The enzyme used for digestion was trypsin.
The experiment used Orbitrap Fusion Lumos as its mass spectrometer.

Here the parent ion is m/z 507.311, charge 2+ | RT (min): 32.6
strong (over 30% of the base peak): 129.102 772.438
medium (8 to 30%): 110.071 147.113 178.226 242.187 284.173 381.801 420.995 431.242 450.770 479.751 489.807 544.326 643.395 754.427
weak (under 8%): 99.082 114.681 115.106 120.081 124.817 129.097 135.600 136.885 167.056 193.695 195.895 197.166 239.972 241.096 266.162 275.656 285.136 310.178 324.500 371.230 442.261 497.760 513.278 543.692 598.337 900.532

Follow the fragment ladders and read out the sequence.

The precursor at m/z 507.311 with charge 2+ has a neutral mass of 1012.607 Da.

y series | from C-terminus | start H2O + H+ (19.018):
y1 147.113: +128.095 = K
y2 284.173: +137.060 = H
y3 431.242: +147.069 = F
y4 544.326: +113.084 = L/I
y5 643.395: +99.069 = V
y6 772.438: +129.043 = E
y7 900.532: +128.094 = K
Intact peptide (MH+) less the final y ion: 113.08 = L/I

The b-ion series, read from the N-terminus, with a start of 1.007 (one proton):
b2 242.187: +241.180 = a gap that fits K + L/I (order open)
b3 371.230: +129.043 = E

The peptide assignment is IKEVIFHK, for which the calculated mass is 1012.607 Da. The mass differences alone cannot distinguish L from I.

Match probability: 0.99
Marked peaks: 147.113 -> y1; 284.173 -> y2; 431.242 -> y3; 544.326 -> y4; 643.395 -> y5; 772.438 -> y6; 900.532 -> y7; 450.770 -> y7²⁺; 242.187 -> b2; 371.230 -> b3; 129.102 -> y1-H2O; 266.162 -> y2-H2O; 754.427 -> y6-H2O; 442.261 -> y7-NH3²⁺; 110.071 -> imm. H; 120.081 -> imm. F